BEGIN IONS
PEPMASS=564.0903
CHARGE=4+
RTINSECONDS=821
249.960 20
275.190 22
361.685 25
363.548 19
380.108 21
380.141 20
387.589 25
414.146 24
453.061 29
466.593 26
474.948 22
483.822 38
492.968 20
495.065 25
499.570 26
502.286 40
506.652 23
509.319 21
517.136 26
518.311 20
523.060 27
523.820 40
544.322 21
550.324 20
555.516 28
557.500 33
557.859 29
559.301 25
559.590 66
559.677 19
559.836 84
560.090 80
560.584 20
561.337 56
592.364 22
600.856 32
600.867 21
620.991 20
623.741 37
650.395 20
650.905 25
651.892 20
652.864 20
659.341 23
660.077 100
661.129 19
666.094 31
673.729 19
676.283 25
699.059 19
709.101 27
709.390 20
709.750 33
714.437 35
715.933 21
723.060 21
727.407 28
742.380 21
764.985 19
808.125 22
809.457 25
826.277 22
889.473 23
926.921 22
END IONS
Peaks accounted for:
y(18)++++	499.570
b(9)-H2O++	518.311
y(10)++	544.322
prec-H2O++++	559.590
prec-NH3++++	559.836
prec-NH3++++ iso1	560.090
y(5)	561.337
y(11)++	600.856
y(12)++	650.395
b(6)-H2O	709.390
y(13)++	714.437
b(6)	727.407
Possible sequences:
  EEQKIVVKVLKAQAQSQKAK | 90%
Modified residues: none | Precursor error: +4.6 ppm | Explained intensity: 27% | Cleavages seen: 7 of 19 | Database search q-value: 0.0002 | Protein match: Large ribosomal subunit protein eL34 (Rpl34, Q9D1R9) | Position in protein: 98-117 | Precursor neutral mass: 2252.332 Da

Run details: Sample source (organism): Mus musculus. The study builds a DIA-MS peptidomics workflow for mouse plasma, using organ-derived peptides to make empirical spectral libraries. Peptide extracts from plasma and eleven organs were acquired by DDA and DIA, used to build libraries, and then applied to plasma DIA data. Experimental condition: material: liver; extract: endogenous peptide extract. The peptides under study were measured in the absence of a protease digestion step. Which instrument? timsTOF HT.